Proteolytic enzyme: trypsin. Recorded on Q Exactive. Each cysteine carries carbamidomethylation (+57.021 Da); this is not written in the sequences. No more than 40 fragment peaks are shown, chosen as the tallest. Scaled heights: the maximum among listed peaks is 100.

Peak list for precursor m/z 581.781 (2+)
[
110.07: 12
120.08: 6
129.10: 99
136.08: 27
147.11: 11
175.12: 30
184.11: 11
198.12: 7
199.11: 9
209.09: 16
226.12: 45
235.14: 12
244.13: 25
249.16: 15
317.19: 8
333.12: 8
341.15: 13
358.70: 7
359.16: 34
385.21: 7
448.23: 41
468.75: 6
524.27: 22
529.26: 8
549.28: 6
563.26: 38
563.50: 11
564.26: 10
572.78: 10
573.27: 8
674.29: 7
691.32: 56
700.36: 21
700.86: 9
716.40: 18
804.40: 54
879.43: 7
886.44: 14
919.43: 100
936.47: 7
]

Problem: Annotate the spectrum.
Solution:
| m/z | ion |
|---|---|
| 175.12 | y1 +R |
| 317.19 | y3 +AA |
| 448.23 | y4 +M |
| 563.26 | y5 +D |
| 691.32 | y6 +Q |
| 804.40 | y7 +L |
| 919.43 | y8 +D |
| 524.27 | y9^2 +K |
| 244.13 | b2 +DK |
| 359.16 | b3 +D |
| 674.29 | y6-17 |
| 226.12 | b2-18 |
| 341.15 | b3-18 |
| 572.78 | parent-18^2 |
| 573.27 | parent-17^2 |

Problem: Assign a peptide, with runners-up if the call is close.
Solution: DKDLQDMAAR [99%]

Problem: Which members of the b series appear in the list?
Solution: b2 and b3.

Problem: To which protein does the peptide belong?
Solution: Outer membrane family protein (C7S16_1157, A0AAW9D6E7, Burkholderia thailandensis), residues 53 to 62.